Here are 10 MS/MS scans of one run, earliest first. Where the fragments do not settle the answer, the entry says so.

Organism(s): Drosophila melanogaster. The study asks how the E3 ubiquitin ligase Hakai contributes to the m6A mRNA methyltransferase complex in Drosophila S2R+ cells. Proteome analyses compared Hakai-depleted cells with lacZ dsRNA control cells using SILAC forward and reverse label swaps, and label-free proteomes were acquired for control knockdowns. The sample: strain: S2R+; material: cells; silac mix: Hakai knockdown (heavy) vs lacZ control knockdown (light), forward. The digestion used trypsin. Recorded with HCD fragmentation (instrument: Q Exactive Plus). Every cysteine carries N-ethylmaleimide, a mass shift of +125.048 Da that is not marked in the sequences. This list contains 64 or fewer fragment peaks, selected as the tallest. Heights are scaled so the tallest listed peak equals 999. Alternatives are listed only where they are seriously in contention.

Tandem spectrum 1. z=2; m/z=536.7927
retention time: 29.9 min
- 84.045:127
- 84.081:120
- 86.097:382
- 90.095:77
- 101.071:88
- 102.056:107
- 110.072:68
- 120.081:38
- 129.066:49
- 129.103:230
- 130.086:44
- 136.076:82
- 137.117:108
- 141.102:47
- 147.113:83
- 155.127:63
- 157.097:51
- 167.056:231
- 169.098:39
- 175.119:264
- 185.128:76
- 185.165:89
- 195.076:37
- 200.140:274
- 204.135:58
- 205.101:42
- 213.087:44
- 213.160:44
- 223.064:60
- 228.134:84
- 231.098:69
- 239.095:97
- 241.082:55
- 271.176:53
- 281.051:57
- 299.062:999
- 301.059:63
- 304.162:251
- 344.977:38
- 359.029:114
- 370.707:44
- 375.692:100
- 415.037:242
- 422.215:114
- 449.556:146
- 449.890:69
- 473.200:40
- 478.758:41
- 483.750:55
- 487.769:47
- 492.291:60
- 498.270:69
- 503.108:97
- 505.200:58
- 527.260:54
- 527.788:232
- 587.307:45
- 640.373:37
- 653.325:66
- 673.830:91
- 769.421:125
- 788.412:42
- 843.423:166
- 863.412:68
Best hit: QRLELEER
Probability: 50%
Labelled peaks:
- 84.045:127 Imm-E-H2O
- 84.081:120 unassigned
- 86.097:382 Imm-L/I
- 90.095:77 unassigned
- 101.071:88 a1
- 102.056:107 Imm-E
- 110.072:68 unassigned
- 120.081:38 unassigned
- 129.066:49 unassigned
- 129.103:230 unassigned
- 130.086:44 unassigned
- 136.076:82 unassigned
- 137.117:108 unassigned
- 141.102:47 unassigned
- 147.113:83 unassigned
- 155.127:63 unassigned
- 157.097:51 unassigned
- 167.056:231 unassigned
- 169.098:39 unassigned
- 175.119:264 y1
- 185.128:76 unassigned
- 185.165:89 unassigned
- 195.076:37 unassigned
- 200.140:274 unassigned
- 204.135:58 unassigned
- 205.101:42 unassigned
- 213.087:44 unassigned
- 213.160:44 unassigned
- 223.064:60 unassigned
- 228.134:84 unassigned
- 231.098:69 unassigned
- 239.095:97 unassigned
- 241.082:55 unassigned
- 271.176:53 unassigned
- 281.051:57 unassigned
- 299.062:999 unassigned
- 301.059:63 unassigned
- 304.162:251 y2
- 344.977:38 unassigned
- 359.029:114 unassigned
- 370.707:44 unassigned
- 375.692:100 unassigned
- 415.037:242 unassigned
- 422.215:114 unassigned
- 449.556:146 unassigned
- 449.890:69 unassigned
- 473.200:40 unassigned
- 478.758:41 unassigned
- 483.750:55 unassigned
- 487.769:47 unassigned
- 492.291:60 unassigned
- 498.270:69 unassigned
- 503.108:97 unassigned
- 505.200:58 unassigned
- 527.260:54 unassigned
- 527.788:232 precursor-H2O²⁺
- 587.307:45 unassigned
- 640.373:37 b5
- 653.325:66 unassigned
- 673.830:91 unassigned
- 769.421:125 b6
- 788.412:42 y6
- 843.423:166 unassigned
- 863.412:68 unassigned

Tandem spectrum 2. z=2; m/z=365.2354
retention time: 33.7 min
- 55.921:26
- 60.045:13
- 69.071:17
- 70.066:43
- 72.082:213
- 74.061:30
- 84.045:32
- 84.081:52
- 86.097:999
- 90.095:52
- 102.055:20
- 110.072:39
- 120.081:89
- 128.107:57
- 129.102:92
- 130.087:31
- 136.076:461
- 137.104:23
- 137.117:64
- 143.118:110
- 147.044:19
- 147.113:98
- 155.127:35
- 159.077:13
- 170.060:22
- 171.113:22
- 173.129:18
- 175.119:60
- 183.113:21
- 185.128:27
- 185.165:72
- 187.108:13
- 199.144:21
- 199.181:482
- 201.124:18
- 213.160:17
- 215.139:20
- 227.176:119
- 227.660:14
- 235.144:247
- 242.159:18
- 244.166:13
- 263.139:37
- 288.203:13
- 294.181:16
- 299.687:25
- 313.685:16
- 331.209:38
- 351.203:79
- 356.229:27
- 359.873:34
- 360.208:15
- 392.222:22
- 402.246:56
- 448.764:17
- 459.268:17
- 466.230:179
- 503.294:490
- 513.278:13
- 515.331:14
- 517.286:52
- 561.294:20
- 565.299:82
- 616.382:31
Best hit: LITAGVR
Probability: 60%
Labelled peaks:
- 55.921:26 unassigned
- 60.045:13 unassigned
- 69.071:17 unassigned
- 70.066:43 unassigned
- 72.082:213 Imm-V
- 74.061:30 Imm-T
- 84.045:32 unassigned
- 84.081:52 unassigned
- 86.097:999 Imm-L/I
- 90.095:52 unassigned
- 102.055:20 unassigned
- 110.072:39 unassigned
- 120.081:89 unassigned
- 128.107:57 unassigned
- 129.102:92 unassigned
- 130.087:31 unassigned
- 136.076:461 unassigned
- 137.104:23 unassigned
- 137.117:64 unassigned
- 143.118:110 unassigned
- 147.044:19 unassigned
- 147.113:98 unassigned
- 155.127:35 unassigned
- 159.077:13 unassigned
- 170.060:22 unassigned
- 171.113:22 unassigned
- 173.129:18 unassigned
- 175.119:60 y1
- 183.113:21 unassigned
- 185.128:27 unassigned
- 185.165:72 unassigned
- 187.108:13 unassigned
- 199.144:21 unassigned
- 199.181:482 a2
- 201.124:18 unassigned
- 213.160:17 unassigned
- 215.139:20 IT internal
- 227.176:119 b2
- 227.660:14 unassigned
- 235.144:247 unassigned
- 242.159:18 unassigned
- 244.166:13 unassigned
- 263.139:37 unassigned
- 288.203:13 unassigned
- 294.181:16 unassigned
- 299.687:25 y6-H2O²⁺
- 313.685:16 unassigned
- 331.209:38 y3
- 351.203:79 unassigned
- 356.229:27 precursor-H2O²⁺
- 359.873:34 unassigned
- 360.208:15 unassigned
- 392.222:22 unassigned
- 402.246:56 y4
- 448.764:17 unassigned
- 459.268:17 unassigned
- 466.230:179 unassigned
- 503.294:490 y5
- 513.278:13 unassigned
- 515.331:14 unassigned
- 517.286:52 unassigned
- 561.294:20 unassigned
- 565.299:82 unassigned
- 616.382:31 y6

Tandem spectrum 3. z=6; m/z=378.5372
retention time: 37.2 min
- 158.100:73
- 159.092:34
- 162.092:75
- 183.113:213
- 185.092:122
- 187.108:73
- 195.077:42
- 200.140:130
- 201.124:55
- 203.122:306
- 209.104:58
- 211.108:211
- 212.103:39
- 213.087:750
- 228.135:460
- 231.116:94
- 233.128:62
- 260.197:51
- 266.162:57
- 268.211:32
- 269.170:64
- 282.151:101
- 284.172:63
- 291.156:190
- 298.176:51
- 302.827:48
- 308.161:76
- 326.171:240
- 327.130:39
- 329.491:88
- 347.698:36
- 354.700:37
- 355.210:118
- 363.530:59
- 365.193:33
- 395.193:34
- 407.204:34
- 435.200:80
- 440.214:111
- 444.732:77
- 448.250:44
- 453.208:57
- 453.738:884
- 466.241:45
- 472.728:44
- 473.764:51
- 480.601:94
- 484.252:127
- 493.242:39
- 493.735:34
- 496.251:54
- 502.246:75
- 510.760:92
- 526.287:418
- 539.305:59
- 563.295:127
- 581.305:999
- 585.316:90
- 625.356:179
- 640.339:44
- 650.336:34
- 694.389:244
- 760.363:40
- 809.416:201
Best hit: no confident match
Several fragments fit a peptide of similar m/z: INPDIPEAHK (3+, m/z 378.54): b2 = 228.14 | y2 = 284.17 | y3 = 355.21 | b4 = 440.21 | y4 = 484.25 | y5 = 581.31 | y6 = 694.39 | y7 = 809.42

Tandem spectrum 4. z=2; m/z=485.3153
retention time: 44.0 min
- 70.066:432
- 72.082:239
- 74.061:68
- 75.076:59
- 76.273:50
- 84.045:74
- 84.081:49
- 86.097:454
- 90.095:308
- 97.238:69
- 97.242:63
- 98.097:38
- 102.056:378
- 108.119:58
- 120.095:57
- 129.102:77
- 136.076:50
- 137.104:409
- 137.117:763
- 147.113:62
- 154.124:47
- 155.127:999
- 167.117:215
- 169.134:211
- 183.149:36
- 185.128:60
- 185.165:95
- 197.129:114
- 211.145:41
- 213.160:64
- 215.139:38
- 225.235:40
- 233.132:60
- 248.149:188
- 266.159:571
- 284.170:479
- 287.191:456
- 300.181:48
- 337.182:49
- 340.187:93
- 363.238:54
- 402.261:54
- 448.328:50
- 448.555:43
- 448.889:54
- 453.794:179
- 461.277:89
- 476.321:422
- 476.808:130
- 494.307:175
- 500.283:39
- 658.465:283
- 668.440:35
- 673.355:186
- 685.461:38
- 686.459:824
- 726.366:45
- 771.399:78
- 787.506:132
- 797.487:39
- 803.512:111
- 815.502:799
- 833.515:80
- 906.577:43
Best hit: no peptide assigned

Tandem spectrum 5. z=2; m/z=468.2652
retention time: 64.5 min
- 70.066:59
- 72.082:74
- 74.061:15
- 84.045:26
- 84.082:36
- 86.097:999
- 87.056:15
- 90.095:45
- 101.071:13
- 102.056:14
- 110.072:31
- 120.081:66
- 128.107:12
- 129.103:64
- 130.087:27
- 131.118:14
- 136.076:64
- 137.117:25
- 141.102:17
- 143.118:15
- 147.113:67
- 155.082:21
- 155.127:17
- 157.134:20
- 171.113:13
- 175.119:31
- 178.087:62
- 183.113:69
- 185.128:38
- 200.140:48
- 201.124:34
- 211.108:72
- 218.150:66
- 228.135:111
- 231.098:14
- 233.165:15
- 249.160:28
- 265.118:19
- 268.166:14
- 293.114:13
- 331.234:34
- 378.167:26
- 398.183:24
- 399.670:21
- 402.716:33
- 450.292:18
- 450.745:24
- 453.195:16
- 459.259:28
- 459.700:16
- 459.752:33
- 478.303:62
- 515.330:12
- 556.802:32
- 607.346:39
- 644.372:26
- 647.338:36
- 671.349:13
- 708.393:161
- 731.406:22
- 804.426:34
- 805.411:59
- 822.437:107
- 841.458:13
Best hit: (+42.01)-KASLFEAK
Probability: 35%
Labelled peaks:
- 70.066:59 unassigned
- 72.082:74 unassigned
- 74.061:15 unassigned
- 84.045:26 Imm-E-H2O
- 84.082:36 Imm-K-NH3
- 86.097:999 Imm-L/I
- 87.056:15 unassigned
- 90.095:45 unassigned
- 101.071:13 unassigned
- 102.056:14 Imm-E
- 110.072:31 unassigned
- 120.081:66 Imm-F
- 128.107:12 unassigned
- 129.103:64 y1-H2O
- 130.087:27 y1-NH3
- 131.118:14 unassigned
- 136.076:64 unassigned
- 137.117:25 unassigned
- 141.102:17 unassigned
- 143.118:15 a1
- 147.113:67 y1
- 155.082:21 unassigned
- 155.127:17 unassigned
- 157.134:20 unassigned
- 171.113:13 b1
- 175.119:31 unassigned
- 178.087:62 unassigned
- 183.113:69 unassigned
- 185.128:38 unassigned
- 200.140:48 y2-H2O
- 201.124:34 y2-NH3
- 211.108:72 unassigned
- 218.150:66 y2
- 228.135:111 unassigned
- 231.098:14 unassigned
- 233.165:15 unassigned
- 249.160:28 unassigned
- 265.118:19 unassigned
- 268.166:14 unassigned
- 293.114:13 unassigned
- 331.234:34 unassigned
- 378.167:26 unassigned
- 398.183:24 unassigned
- 399.670:21 unassigned
- 402.716:33 unassigned
- 450.292:18 unassigned
- 450.745:24 unassigned
- 453.195:16 unassigned
- 459.259:28 precursor-H2O²⁺
- 459.700:16 unassigned
- 459.752:33 precursor-NH3²⁺
- 478.303:62 unassigned
- 515.330:12 unassigned
- 556.802:32 unassigned
- 607.346:39 y5
- 644.372:26 unassigned
- 647.338:36 unassigned
- 671.349:13 unassigned
- 708.393:161 unassigned
- 731.406:22 unassigned
- 804.426:34 unassigned
- 805.411:59 unassigned
- 822.437:107 unassigned
- 841.458:13 unassigned

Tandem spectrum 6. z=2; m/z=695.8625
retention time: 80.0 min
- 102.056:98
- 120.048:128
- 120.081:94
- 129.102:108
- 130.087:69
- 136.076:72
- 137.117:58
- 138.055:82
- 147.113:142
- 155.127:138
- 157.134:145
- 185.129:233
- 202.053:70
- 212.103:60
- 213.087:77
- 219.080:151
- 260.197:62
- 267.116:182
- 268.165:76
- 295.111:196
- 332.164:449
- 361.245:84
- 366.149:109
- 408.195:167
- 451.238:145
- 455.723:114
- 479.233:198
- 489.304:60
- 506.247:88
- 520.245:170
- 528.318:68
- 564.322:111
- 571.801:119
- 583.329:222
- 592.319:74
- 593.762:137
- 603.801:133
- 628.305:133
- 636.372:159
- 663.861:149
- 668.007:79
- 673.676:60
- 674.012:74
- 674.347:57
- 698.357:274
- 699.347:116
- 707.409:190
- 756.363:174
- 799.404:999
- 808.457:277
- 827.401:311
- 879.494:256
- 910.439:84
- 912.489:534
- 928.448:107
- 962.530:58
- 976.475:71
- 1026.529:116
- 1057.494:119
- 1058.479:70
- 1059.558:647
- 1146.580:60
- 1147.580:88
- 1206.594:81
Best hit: unknown

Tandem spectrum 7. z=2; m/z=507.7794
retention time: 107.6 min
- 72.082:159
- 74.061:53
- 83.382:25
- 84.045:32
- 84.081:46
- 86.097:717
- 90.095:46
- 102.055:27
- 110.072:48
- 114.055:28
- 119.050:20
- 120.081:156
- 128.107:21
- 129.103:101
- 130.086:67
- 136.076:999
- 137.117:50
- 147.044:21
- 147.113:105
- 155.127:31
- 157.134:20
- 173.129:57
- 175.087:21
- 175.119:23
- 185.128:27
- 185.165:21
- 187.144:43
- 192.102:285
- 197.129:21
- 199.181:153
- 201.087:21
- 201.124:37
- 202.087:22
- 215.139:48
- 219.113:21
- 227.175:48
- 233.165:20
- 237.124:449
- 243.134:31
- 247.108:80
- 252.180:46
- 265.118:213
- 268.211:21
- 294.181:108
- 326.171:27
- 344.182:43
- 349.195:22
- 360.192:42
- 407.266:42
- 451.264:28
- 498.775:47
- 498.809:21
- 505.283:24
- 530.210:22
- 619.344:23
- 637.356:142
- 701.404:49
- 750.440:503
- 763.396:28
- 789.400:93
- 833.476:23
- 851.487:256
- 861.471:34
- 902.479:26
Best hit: YTLETLFK
Probability: 95%
Molecular formula: C49H75N9O14
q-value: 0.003
Protein match: LD40680p (CG8185, Q7K4H1)
Labelled peaks:
- 72.082:159 unassigned
- 74.061:53 Imm-T
- 83.382:25 unassigned
- 84.045:32 Imm-E-H2O
- 84.081:46 Imm-K-NH3
- 86.097:717 Imm-L/I
- 90.095:46 unassigned
- 102.055:27 Imm-E
- 110.072:48 unassigned
- 114.055:28 unassigned
- 119.050:20 unassigned
- 120.081:156 Imm-F
- 128.107:21 unassigned
- 129.103:101 y1-H2O
- 130.086:67 y1-NH3
- 136.076:999 Imm-Y
- 137.117:50 unassigned
- 147.044:21 unassigned
- 147.113:105 y1
- 155.127:31 unassigned
- 157.134:20 unassigned
- 173.129:57 unassigned
- 175.087:21 unassigned
- 175.119:23 unassigned
- 185.128:27 unassigned
- 185.165:21 unassigned
- 187.144:43 TL-CO internal
- 192.102:285 unassigned
- 197.129:21 TL-H2O internal
- 199.181:153 unassigned
- 201.087:21 unassigned
- 201.124:37 unassigned
- 202.087:22 unassigned
- 215.139:48 TL internal
- 219.113:21 unassigned
- 227.175:48 unassigned
- 233.165:20 unassigned
- 237.124:449 a2
- 243.134:31 LE internal
- 247.108:80 b2-H2O
- 252.180:46 unassigned
- 265.118:213 b2
- 268.211:21 unassigned
- 294.181:108 y2
- 326.171:27 TLE-H2O internal
- 344.182:43 TLE internal
- 349.195:22 unassigned
- 360.192:42 b3-H2O
- 407.266:42 y3
- 451.264:28 unassigned
- 498.775:47 precursor-H2O²⁺
- 498.809:21 unassigned
- 505.283:24 unassigned
- 530.210:22 unassigned
- 619.344:23 y5-H2O
- 637.356:142 y5
- 701.404:49 unassigned
- 750.440:503 y6
- 763.396:28 unassigned
- 789.400:93 unassigned
- 833.476:23 y7-H2O
- 851.487:256 y7
- 861.471:34 unassigned
- 902.479:26 unassigned

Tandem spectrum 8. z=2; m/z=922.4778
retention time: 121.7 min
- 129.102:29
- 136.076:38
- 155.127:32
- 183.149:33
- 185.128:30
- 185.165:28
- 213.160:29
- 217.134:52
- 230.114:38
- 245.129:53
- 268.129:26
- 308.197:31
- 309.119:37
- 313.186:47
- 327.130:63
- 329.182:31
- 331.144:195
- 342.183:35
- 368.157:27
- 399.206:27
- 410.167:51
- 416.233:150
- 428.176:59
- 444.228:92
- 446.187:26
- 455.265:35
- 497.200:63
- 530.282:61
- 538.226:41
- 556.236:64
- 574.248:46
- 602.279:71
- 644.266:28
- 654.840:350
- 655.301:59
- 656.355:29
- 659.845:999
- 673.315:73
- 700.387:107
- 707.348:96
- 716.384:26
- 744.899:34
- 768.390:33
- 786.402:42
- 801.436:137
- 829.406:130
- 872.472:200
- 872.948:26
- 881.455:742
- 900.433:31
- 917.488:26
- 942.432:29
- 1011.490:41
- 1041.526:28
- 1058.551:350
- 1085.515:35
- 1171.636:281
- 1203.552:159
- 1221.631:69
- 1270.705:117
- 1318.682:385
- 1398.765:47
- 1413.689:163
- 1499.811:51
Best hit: unidentified

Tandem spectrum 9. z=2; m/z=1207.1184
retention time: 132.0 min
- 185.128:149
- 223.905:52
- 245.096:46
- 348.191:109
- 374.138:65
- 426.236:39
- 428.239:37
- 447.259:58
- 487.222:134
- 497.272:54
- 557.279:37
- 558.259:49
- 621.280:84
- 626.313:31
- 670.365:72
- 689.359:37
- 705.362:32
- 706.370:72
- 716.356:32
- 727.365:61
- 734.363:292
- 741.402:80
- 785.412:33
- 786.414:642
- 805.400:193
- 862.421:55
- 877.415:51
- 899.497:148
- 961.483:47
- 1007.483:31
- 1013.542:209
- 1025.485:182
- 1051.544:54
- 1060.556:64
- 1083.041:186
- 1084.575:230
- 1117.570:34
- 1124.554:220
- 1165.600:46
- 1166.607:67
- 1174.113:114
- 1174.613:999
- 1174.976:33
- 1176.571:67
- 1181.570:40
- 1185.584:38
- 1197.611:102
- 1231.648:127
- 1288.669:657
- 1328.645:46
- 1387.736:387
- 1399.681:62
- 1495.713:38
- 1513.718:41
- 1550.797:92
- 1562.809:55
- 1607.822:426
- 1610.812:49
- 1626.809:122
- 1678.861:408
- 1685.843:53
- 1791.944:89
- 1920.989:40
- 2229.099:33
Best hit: no reliable match

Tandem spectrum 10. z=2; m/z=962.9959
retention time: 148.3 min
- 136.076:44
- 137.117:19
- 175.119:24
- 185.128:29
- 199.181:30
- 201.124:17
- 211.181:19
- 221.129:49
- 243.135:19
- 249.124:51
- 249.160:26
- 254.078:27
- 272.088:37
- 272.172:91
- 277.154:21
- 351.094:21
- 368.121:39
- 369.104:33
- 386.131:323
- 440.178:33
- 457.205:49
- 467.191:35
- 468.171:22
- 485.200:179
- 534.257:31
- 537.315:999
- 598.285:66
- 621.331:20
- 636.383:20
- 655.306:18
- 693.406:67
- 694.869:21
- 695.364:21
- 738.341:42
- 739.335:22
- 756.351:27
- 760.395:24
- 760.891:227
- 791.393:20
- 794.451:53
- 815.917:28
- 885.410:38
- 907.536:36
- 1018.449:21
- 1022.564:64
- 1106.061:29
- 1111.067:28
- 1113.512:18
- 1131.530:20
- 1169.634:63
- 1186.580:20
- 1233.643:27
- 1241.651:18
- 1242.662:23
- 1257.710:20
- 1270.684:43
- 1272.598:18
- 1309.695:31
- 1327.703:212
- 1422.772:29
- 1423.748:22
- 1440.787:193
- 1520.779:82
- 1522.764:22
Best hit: no peptide assigned